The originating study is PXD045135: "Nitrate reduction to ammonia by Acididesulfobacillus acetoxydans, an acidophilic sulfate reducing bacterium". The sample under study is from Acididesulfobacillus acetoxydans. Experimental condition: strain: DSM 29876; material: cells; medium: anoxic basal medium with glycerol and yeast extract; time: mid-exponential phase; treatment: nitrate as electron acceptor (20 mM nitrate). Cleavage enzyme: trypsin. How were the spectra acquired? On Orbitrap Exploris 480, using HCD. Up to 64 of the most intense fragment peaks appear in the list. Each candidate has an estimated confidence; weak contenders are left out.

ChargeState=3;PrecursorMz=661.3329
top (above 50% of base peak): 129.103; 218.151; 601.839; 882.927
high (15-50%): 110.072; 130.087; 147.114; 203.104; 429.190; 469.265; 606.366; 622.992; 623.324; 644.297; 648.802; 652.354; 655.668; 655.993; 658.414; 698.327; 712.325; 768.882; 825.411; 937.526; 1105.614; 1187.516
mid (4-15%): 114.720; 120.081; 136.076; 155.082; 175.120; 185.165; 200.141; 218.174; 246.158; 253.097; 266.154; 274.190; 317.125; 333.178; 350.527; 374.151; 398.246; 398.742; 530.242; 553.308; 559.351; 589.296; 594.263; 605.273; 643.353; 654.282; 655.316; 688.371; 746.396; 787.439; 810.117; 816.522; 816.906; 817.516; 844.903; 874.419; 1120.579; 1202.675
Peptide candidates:
1. DHDRYSLNGEHVILDAK, probable, 90%
Modifications: none | Monoisotopic mass: 1980.9654 Da | Error: +5.8 ppm | Share of listed intensity explained: 54% | Bonds covered: 9 of 16 | From protein: 3-hydroxyacyl-CoA dehydrogenase, NAD binding domain protein (DEACI_1576, A0A8S0WYR0) | Residues: 673-689 | Protein's organism: Acididesulfobacillus acetoxydans
Peak assignments:
mz,ion
218.15,y2+
129.10,y1-H2O+
882.93,b15++
110.07,imm H
712.33,b12++
147.11,y1+
1187.52,b10+
768.88,b13++
623.32,y16+++ isotope
825.41,b14++
655.67,precursor-NH3+++
622.99,y16+++
130.09,y1-NH3+
658.41,y6+
333.18,y3+
559.35,y5+
398.25,y7++
136.08,imm Y
200.14,y2-H2O+
874.42,b15-NH3++
654.28,b11-NH3++
594.26,b10++
816.91,b14-NH3++
253.10,b2+